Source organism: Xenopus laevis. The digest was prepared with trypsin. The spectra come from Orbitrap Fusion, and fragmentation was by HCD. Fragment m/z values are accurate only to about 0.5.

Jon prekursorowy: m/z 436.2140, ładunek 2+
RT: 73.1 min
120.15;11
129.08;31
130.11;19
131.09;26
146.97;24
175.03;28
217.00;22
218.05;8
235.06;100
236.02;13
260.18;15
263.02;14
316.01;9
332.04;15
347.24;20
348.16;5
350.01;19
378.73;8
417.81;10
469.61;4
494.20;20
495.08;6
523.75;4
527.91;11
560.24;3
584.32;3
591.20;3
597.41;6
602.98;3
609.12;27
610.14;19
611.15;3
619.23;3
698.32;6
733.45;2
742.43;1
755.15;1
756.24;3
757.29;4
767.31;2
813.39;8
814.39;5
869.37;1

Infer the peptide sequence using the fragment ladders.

For the precursor at m/z 436.2140 in charge state 2+, the neutral mass is 870.413 Da.

Stepping through the y ions from the C-terminus, beginning from water plus a proton (19.018):
y1 146.97: +127.95 = K/Q
y2 260.18: +113.21 = L/I
y3 347.24: +87.06 = S
y4 494.20: +146.96 = F
y5 609.12: +114.92 = D
y6 756.24: +147.12 = F
What is left from the last y ion to MH+: 115.18 = D

Result: DFDFSLK, 870.412 Da (calculated). The steps do not tell L from I or K from Q, so the letters chosen there are not shown by the ladders.

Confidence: confident
Ions assigned: {"235.06": "a2", "129.08": "y1-H2O", "609.12": "y5", "146.97": "y1", "494.20": "y4", "347.24": "y3", "350.01": "a3", "260.18": "y2", "263.02": "b2", "120.15": "immonium F", "378.73": "y6²⁺", "495.08": "y4 isotope", "756.24": "y6", "591.20": "y5-H2O"}